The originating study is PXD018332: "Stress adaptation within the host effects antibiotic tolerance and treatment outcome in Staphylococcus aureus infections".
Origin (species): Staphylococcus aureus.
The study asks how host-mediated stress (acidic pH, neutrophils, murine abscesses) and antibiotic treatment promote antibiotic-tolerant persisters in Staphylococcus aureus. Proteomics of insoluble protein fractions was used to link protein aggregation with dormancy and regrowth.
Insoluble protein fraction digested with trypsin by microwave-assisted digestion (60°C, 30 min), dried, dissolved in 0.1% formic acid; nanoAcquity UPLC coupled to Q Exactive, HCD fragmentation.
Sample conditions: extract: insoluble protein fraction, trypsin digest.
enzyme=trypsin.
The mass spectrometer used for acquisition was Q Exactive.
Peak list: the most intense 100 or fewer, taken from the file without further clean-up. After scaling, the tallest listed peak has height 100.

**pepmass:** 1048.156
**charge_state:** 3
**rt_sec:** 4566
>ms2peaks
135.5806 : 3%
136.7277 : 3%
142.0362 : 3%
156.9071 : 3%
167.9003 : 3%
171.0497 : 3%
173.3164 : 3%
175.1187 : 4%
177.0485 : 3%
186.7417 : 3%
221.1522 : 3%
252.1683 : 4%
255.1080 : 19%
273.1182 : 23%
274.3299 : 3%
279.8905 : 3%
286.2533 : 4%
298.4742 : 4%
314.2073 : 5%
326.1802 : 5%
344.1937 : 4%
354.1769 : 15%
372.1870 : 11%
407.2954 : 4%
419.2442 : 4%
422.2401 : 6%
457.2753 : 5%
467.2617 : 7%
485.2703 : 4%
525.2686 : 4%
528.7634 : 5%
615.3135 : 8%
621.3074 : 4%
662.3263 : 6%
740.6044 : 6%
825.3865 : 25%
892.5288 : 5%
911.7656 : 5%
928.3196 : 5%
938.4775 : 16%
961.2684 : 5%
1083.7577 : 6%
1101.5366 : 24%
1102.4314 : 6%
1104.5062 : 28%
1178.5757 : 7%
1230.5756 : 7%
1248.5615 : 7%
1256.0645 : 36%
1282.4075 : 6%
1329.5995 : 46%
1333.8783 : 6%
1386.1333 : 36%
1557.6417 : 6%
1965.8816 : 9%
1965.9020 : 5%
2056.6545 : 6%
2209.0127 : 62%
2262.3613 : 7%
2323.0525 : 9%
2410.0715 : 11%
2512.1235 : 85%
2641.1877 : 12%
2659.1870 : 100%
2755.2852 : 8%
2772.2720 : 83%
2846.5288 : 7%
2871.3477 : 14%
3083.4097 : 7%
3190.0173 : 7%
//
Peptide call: GNTVLFTSDSRPTMSGNFEYIYNEMLR
Confidence in the match: firm
PTMs: none
Elemental formula: C137H208N36O45S2
Calculated mass: 3141.4536 Da
Matched intensity: 40%
Bonds covered: 15 of 26
Peak identities: 175.1187 (y1); 419.2442 (y3); 662.3263 (y5); 825.3865 (y6); 938.4775 (y7); 1101.5366 (y8); 1230.5756 (y9); 1104.5062 (y18++); 2323.0525 (y19); 2410.0715 (y20); 1256.0645 (y21++); 1329.5995 (y22++); 1386.1333 (y23++); 273.1182 (b3); 372.1870 (b4); 485.2703 (b5); 1178.5757 (b11); 255.1080 (b3-H2O); 354.1769 (b4-H2O); 467.2617 (b5-H2O); 615.3135 (b6-NH3); 344.1937 (a4); 457.2753 (a5); 314.2073 (int. TVL)